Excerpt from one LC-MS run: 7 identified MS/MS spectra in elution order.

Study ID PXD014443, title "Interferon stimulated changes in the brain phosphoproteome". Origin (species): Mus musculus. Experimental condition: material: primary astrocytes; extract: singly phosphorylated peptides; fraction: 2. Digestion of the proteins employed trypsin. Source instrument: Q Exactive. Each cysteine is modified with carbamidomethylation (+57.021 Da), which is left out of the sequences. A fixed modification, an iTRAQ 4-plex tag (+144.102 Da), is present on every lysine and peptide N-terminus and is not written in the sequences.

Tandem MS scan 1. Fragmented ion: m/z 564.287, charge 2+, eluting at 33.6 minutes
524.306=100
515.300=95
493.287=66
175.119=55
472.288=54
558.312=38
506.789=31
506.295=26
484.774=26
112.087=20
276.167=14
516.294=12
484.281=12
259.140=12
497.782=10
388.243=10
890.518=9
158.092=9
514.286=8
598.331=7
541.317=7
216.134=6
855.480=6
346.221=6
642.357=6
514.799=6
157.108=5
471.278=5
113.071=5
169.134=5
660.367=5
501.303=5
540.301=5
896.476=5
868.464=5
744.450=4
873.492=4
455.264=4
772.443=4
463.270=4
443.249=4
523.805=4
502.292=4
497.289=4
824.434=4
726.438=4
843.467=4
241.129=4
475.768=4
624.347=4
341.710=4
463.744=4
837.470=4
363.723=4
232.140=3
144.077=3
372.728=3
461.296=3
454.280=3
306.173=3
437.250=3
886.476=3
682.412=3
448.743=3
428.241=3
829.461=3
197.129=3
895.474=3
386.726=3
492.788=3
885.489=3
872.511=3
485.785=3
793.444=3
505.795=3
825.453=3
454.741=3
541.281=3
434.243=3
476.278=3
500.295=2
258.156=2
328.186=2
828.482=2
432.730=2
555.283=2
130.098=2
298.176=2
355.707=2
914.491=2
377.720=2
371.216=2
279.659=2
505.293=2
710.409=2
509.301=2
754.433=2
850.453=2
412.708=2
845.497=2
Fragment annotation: 175.12 is y1 +R, 276.17 is y2 +T, 472.29 is y4 +PV, 232.14 is b1 +S, 388.24 is b2 +R, 157.11 is y1-H2O, 158.09 is y1-NH3, 258.16 is y2-H2O, 259.14 is y2-NH3, 454.28 is y4-H2O, 455.26 is y4-NH3, 642.36 is y6-H3PO4, 371.22 is b2-NH3, 471.28 is b3-H2O, 558.31 is b4-H3PO4, 279.66 is b4-H3PO4²⁺, 328.19 is b5-H3PO4²⁺, 754.43 is b6-H3PO4, 377.72 is b6-H3PO4²⁺, 855.48 is b7-H3PO4, 428.24 is b7-H3PO4²⁺, 461.30 is a3, 515.30 is precursor-H3PO4²⁺, 555.28 is precursor-H2O²⁺, 298.18 is int PVT, 112.09 is R-NH3 immonium
Leading candidate: SRTS[+79.9663]PVTR (98%)
Share of listed intensity explained: 41%; Protein match: Serine/arginine repetitive matrix protein 2 (Srrm2, Q8BTI8); Organism: Mus musculus; Order not shown by the fragments: T3-S4, P5-V6

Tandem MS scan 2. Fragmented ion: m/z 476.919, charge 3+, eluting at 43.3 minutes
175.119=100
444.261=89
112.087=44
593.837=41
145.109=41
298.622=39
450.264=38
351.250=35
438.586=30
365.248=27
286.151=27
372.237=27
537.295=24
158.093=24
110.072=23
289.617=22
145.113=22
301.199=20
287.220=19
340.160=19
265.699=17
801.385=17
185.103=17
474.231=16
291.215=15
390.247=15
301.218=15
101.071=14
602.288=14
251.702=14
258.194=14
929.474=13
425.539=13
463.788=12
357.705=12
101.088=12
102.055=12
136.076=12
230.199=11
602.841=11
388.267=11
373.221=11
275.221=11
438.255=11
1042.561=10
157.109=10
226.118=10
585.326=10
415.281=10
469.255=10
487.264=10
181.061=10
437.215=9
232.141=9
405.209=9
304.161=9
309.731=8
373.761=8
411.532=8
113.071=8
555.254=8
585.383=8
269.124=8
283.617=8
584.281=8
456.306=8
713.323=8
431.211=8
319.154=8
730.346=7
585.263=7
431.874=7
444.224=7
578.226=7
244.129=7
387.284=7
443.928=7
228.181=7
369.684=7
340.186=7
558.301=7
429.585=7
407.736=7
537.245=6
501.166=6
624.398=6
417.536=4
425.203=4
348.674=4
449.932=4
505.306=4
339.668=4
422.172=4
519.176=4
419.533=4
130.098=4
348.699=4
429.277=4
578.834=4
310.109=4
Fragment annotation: 175.12 is y1 +R, 304.16 is y2 +E, 405.21 is y3 +T, 258.19 is b1 +L, 265.70 is b2²⁺ +K, 301.22 is b3²⁺ +A, 365.25 is b4²⁺ +Q, 429.28 is b5²⁺ +Q, 157.11 is y1-H2O, 158.09 is y1-NH3, 286.15 is y2-H2O, 474.23 is y4-H3PO4, 602.29 is y5-H3PO4, 730.35 is y6-H3PO4, 801.39 is y7-H3PO4, 537.30 is y8-H3PO4²⁺, 463.79 is b6-H3PO4²⁺, 578.83 is b8-H3PO4²⁺, 230.20 is a1, 444.26 is precursor-H3PO4³⁺, 101.07 is Q immonium, 102.06 is E immonium, 112.09 is R-NH3 immonium, 145.11 is cleaved tag
Leading candidate: LKAQQS[+79.9663]TER (99%)
Share of listed intensity explained: 40%; Protein match: Nuclear receptor-binding factor 2 (Nrbf2, Q8VCQ3); Residues: 84-92; Organism: Mus musculus; Order not shown by the fragments: none

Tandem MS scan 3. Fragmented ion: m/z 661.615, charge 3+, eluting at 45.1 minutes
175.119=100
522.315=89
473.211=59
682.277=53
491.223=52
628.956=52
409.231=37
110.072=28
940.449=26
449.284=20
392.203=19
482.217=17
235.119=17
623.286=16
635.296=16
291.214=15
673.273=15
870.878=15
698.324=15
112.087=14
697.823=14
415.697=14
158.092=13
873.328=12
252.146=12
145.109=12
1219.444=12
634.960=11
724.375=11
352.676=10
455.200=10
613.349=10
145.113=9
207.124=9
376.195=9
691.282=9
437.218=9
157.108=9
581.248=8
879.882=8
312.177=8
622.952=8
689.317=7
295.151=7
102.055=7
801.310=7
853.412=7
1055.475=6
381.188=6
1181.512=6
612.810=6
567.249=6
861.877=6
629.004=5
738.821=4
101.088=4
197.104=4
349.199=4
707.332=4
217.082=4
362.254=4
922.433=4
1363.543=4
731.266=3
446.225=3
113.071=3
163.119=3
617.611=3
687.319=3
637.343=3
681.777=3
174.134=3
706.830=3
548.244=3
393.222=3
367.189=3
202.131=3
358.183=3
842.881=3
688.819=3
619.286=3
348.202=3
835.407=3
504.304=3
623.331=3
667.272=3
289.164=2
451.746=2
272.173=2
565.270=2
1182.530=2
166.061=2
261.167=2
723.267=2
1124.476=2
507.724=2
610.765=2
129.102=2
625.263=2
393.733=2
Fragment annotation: 175.12 is y1 +R, 312.18 is y2 +H, 409.23 is y3 +P, 522.32 is y4 +L, 637.34 is y5 +D, 724.38 is y6 +S, 853.41 is y7 +E, 940.45 is y8 +S, 1055.48 is y9 +D, 202.13 is b1 +G, 289.16 is b2 +S, 376.20 is b3 +S, 491.22 is b4 +D, 548.24 is b5 +G, 352.68 is b6²⁺ +R, 381.19 is b7²⁺ +G, 731.27 is b13²⁺, 157.11 is y1-H2O, 158.09 is y1-NH3, 295.15 is y2-NH3, 392.20 is y3-NH3, 504.30 is y4-H2O, 835.41 is y7-H2O, 922.43 is y8-H2O, 1181.51 is y11-H3PO4, 697.82 is y13-H3PO4²⁺, 358.18 is b3-H2O, 473.21 is b4-H2O, 687.32 is b6-NH3, 415.70 is b8-H3PO4²⁺, 581.25 is b11-H3PO4²⁺, 1363.54 is b13-H3PO4, 682.28 is b13-H3PO4²⁺, 738.82 is b14-H3PO4²⁺, 174.13 is a1, 261.17 is a2, 348.20 is a3, 628.96 is precursor-H3PO4³⁺, 207.12 is int PH-CO, 217.08 is int SE, 235.12 is int PH, 102.06 is E immonium, 110.07 is H immonium, 112.09 is R-NH3 immonium, 145.11 is cleaved tag, 698.32 is y13-H3PO4²⁺ 13C
Leading candidate: GSSDGRGS[+79.9663]DSESDLPHR (99%)
Share of listed intensity explained: 69%; Protein match: LIM and calponin homology domains-containing protein 1 (Limch1, Q3UH68); Residues: 224-240; Organism: Mus musculus; Order not shown by the fragments: none

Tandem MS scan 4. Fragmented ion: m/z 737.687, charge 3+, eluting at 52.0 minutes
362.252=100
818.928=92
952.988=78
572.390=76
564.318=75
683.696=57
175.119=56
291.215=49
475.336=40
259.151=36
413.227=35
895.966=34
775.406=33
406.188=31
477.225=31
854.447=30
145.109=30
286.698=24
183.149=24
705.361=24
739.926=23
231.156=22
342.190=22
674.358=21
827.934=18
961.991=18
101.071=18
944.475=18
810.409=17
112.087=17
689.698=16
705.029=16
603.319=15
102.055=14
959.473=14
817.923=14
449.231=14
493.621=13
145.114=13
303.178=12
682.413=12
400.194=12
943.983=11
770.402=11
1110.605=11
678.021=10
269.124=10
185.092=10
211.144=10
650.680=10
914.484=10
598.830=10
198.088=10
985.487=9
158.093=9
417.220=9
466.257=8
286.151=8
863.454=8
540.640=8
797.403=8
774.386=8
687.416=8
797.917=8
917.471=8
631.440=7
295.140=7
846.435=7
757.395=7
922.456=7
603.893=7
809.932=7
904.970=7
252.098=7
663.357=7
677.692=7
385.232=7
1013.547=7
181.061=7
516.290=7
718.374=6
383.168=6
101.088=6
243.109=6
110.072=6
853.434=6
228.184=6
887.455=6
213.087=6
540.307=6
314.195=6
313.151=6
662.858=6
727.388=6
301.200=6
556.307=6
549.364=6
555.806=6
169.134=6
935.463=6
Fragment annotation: 175.12 is y1 +R, 303.18 is y2 +Q, 417.22 is y3 +N, 516.29 is y4 +V, 603.32 is y5 +S, 674.36 is y6 +A, 775.41 is y7 +T, 466.26 is y8²⁺ +R, 564.32 is y10²⁺ +PV, 259.15 is b1 +N, 406.19 is b2 +M[+15.9949], 477.23 is b3 +A, 158.09 is y1-NH3, 286.15 is y2-NH3, 400.19 is y3-NH3, 757.40 is y7-H2O, 914.48 is y8-NH3, 1013.55 is y9-NH3, 1110.61 is y10-NH3, 555.81 is y10-NH3²⁺, 598.83 is y11-H3PO4²⁺, 662.86 is y12-H3PO4²⁺, 770.40 is y14-H3PO4²⁺, 818.93 is y15-H3PO4²⁺, 854.45 is y16-H3PO4²⁺, 342.19 is b2-CH4SO, 413.23 is b3-CH4SO, 231.16 is a1, 449.23 is a3, 705.03 is precursor-H3PO4³⁺, 295.14 is int PSQ-H2O, 313.15 is int PSQ, 101.07 is Q immonium, 112.09 is R-NH3 immonium, 145.11 is cleaved tag, 556.31 is y10-NH3²⁺ 13C, 663.36 is y12-H3PO4²⁺ 13C, 705.36 is precursor-H3PO4³⁺ 13C
Leading candidate: NM[+15.9949]APSQQS[+79.9663]PVRTASVNQR (98%)
Share of listed intensity explained: 44%; Protein match: Abl interactor 2 (Abi2, P62484); Residues: 214-231; Organism: Mus musculus; Order not shown by the fragments: P4-S8, P9-V10

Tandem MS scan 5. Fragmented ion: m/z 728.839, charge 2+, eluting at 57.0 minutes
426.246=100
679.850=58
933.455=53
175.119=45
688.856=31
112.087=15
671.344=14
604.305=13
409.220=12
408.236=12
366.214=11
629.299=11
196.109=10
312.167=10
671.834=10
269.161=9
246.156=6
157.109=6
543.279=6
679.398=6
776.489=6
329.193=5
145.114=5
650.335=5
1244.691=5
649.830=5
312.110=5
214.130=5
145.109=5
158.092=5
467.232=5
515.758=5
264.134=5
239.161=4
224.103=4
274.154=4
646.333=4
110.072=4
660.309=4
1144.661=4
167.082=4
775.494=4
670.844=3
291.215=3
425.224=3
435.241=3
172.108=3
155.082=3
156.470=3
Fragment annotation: 175.12 is y1 +R, 329.19 is y3 +PG, 426.25 is y4 +P, 274.15 is b1 +E, 646.33 is b4 +SER, 157.11 is y1-H2O, 158.09 is y1-NH3, 214.13 is y2-H2O, 312.17 is y3-NH3, 408.24 is y4-H2O, 409.22 is y4-NH3, 435.24 is y8-H3PO4²⁺, 543.28 is y10-H3PO4²⁺, 629.30 is b4-NH3, 933.46 is b7-H3PO4, 467.23 is b7-H3PO4²⁺, 515.76 is b8-H3PO4²⁺, 246.16 is a1, 679.85 is precursor-H3PO4²⁺, 155.08 is int PG, 112.09 is R-NH3 immonium, 145.11 is cleaved tag
Leading candidate: ESERFGT[+79.9663]PPGR (99%)
Share of listed intensity explained: 67%; Protein match: Kazrin (Kazn, Q69ZS8); Residues: 693-703; Organism: Mus musculus; Order not shown by the fragments: S2-R4, F5-T7, P9-G10

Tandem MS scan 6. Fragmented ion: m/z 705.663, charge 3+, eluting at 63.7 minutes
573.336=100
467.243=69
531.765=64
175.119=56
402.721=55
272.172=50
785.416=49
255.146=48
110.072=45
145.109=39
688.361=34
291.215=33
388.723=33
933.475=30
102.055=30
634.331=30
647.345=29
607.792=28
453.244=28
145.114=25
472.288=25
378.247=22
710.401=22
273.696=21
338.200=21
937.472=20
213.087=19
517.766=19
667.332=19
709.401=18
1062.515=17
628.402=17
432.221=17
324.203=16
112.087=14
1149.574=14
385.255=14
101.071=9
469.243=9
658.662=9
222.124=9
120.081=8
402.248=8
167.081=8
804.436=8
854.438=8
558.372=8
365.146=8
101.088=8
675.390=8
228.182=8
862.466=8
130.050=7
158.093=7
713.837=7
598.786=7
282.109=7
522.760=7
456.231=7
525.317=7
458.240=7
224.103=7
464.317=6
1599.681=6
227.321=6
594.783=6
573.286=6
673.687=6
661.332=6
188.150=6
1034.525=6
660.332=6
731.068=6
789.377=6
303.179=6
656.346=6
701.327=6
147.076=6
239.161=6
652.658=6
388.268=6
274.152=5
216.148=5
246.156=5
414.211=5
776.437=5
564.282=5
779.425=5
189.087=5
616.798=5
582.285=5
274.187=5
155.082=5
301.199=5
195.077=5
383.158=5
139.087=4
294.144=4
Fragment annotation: 175.12 is y1 +R, 272.17 is y2 +P, 385.26 is y3 +I, 472.29 is y4 +S, 573.34 is y5 +T, 688.36 is y6 +D, 785.42 is y7 +P, 274.15 is b1 +E, 675.39 is b3 +KE, 338.20 is b3²⁺, 804.44 is b4 +E, 402.72 is b4²⁺, 933.48 is b5 +E, 467.24 is b5²⁺, 1062.52 is b6 +E, 531.77 is b6²⁺, 582.29 is b7²⁺ +T, 158.09 is y1-NH3, 255.15 is y2-NH3, 854.44 is y8-H3PO4, 458.24 is b5-H2O²⁺, 522.76 is b6-H2O²⁺, 573.29 is b7-H2O²⁺, 616.80 is b8-H3PO4²⁺, 246.16 is a1, 776.44 is a4, 1034.53 is a6, 189.09 is int TS, 213.09 is int PD, 402.25 is int KE, 660.33 is int KEEE, 102.06 is E immonium, 112.09 is R-NH3 immonium, 145.11 is cleaved tag
Leading candidate: EKEEEETS[+79.9663]PDTSIPR (95%)
Share of listed intensity explained: 53%; Protein match: Rho guanine nucleotide exchange factor 5 (Arhgef5, E9Q7D5); Residues: 162-176; Organism: Mus musculus; Order not shown by the fragments: K2-E3

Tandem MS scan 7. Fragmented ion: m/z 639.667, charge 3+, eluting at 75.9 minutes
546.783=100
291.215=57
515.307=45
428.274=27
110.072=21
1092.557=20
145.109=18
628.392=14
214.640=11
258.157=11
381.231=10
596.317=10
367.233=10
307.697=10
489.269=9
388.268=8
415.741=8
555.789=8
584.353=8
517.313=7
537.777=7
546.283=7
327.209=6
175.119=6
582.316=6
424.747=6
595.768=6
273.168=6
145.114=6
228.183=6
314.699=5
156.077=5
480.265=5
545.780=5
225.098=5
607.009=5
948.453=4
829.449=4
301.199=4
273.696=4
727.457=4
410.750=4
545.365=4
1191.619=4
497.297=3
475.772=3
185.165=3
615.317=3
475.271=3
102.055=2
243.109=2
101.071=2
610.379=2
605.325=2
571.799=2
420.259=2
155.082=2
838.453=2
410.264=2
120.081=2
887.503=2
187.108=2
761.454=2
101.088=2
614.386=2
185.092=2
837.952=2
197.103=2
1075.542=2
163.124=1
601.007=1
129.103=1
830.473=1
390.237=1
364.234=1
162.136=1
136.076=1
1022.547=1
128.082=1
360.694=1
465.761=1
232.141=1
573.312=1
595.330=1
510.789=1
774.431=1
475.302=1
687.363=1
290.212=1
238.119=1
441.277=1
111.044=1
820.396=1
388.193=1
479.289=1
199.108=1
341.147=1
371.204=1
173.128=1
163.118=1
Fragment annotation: 291.22 is y1 +K, 428.27 is y2 +H, 214.64 is y2²⁺, 515.31 is y3 +S, 258.16 is y3²⁺, 628.39 is y4 +I, 314.70 is y4²⁺, 727.46 is y5 +V, 364.23 is y5²⁺, 273.17 is b1 +Q, 545.37 is b2 +K, 595.77 is b7²⁺, 410.26 is y2-H2O, 497.30 is y3-H2O, 610.38 is y4-H2O, 614.39 is b3-H3PO4, 307.70 is b3-H3PO4²⁺, 761.45 is b4-H3PO4, 381.23 is b4-H3PO4²⁺, 424.75 is b5-H3PO4²⁺, 489.27 is b6-H3PO4²⁺, 1092.56 is b7-H3PO4, 546.78 is b7-H3PO4²⁺, 1191.62 is b8-H3PO4, 596.32 is b8-H3PO4²⁺, 607.01 is precursor-H3PO4³⁺, 197.10 is int SH-CO, 225.10 is int SH, 101.07 is Q immonium, 102.06 is E immonium, 110.07 is H immonium, 120.08 is F immonium, 145.11 is cleaved tag
Leading candidate: QKS[+79.9663]FSEDVISHK (95%); or QKSFS[+79.9663]EDVISHK (5%)
Share of listed intensity explained: 68%; Protein match: Dystonin (Dst, Q91ZU6); Residues: 3892-3903; Organism: Mus musculus; Order not shown by the fragments: S3-D7